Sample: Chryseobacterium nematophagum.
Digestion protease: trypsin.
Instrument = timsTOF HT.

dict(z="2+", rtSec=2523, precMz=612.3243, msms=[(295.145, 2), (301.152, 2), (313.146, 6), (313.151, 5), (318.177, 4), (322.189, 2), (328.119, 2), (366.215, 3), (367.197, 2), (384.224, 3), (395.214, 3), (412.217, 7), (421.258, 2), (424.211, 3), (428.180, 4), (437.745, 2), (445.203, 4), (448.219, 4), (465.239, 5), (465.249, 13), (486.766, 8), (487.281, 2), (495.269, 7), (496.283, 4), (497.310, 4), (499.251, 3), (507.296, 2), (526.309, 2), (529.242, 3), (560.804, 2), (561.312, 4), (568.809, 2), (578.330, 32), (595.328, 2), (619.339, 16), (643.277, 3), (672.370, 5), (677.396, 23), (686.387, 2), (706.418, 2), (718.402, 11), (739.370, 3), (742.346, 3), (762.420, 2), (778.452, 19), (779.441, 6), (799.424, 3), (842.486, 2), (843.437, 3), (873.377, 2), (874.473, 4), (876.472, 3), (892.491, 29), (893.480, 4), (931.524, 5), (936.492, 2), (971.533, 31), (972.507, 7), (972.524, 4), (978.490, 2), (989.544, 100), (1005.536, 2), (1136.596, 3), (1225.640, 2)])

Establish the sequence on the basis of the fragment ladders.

The neutral mass is 1222.634 Da for the 2+ precursor at m/z 612.3243.

The y ladder begins at 19.018 (water plus a proton) and is read from the C-terminus:
y ion 318.177: +299.159 = maybe L/I + W; order not shown
y ion 465.249: +147.072 = F
y ion 578.330: +113.081 = L/I
y ion 677.396: +99.066 = V
y ion 778.452: +101.056 = T
y ion 892.491: +114.039 = N
y ion 989.544: +97.053 = P
y ion 1136.596: +147.052 = F
From the final y ion to the whole peptide (MH+): 87.05 = S

Combined: SFPNTVLF[299.159 Da]. These steps give only the mass of each gap. L is written for L/I.

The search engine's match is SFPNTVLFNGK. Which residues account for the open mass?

299.159 Da is NGK, whose residues add up to 299.159.
The peptide's calculated mass is 1222.635 Da.

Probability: 99%
Assigned peaks:
301.15 → y3-17
313.15 → internal PNT
318.18 → y3
412.22 → internal PNTV
437.75 → y8-18^2
448.22 → y4-17
465.25 → y4
486.77 → y9-17^2
495.27 → y9^2
529.24 → b5-18
561.31 → y5-17
568.81 → y10^2
578.33 → y5
672.37 → internal PNTVLF
677.40 → y6
778.45 → y7
874.47 → y8-18
892.49 → y8
971.53 → y9-18
972.51 → y9-17
989.54 → y9
1136.60 → y10